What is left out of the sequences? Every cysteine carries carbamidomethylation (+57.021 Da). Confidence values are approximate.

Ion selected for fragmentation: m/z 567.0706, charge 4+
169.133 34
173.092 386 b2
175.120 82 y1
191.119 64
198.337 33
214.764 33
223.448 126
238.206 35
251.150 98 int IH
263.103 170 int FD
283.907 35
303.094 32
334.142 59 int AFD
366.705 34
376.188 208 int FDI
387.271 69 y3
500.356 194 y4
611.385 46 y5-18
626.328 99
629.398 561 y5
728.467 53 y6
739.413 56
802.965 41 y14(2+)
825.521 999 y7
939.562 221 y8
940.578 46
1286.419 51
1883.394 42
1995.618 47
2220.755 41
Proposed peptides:
1. TAFDIIHLETGKNPVELLVR | 90%
Chemical formula: C103H169N27O30; Theoretical neutral mass: 2264.2529 Da; Species: Nitrososphaera viennensis; Neutral mass: 2264.253 Da; Residues the ladder does not order: T1-A2, F3-I6, H7-K12, L18-V19

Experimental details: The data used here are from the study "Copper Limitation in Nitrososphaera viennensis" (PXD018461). The origin of the sample is Nitrososphaera viennensis EN76. Enzyme: trypsin. The peptides were measured on Q Exactive Plus. Charge deconvolution was applied to those fragments whose charge was readable.